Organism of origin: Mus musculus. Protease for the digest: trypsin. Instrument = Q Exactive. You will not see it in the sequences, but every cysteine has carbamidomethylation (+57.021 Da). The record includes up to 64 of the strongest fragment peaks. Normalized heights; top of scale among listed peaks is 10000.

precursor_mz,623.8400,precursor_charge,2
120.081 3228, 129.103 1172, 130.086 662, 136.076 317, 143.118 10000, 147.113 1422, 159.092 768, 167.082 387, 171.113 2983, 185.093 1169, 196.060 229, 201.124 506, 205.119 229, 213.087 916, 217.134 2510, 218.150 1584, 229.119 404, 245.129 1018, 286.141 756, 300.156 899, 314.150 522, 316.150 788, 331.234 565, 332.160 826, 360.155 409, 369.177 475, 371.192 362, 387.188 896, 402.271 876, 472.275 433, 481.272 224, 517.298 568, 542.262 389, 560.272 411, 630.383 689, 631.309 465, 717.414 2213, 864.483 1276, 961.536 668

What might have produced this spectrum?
{"GIDPFSLDALAK": "99%"}

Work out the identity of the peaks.
y1 at 147.113, y2 at 218.150, y3 at 331.234, y4 at 402.271, y5 at 517.298, y6 at 630.383, y7 at 717.414, y8 at 864.483, y9 at 961.536, y9++ at 481.272, b2 at 171.113, b3 at 286.141, y1-H2O at 129.103, y1-NH3 at 130.086, y2-NH3 at 201.124, a2 at 143.118, internal DP-CO at 185.093, internal DP at 213.087, internal PF-CO at 217.134, internal ID at 229.119, internal PF at 245.129, internal LDA at 300.156, internal PFS-H2O at 314.150, internal SLD at 316.150, internal PFS at 332.160, internal DPF at 360.155, internal DALA at 371.192, internal SLDA at 387.188, internal PFSLD at 560.272, internal PFSLDA at 631.309, imm. F at 120.081

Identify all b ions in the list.
b2 and b3.

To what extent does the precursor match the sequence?
The computed m/z is 623.8375; the error is therefore +4.0 ppm.

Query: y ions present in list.
y1, y2, y3, y4, y5, y6, y7, y8 and y9.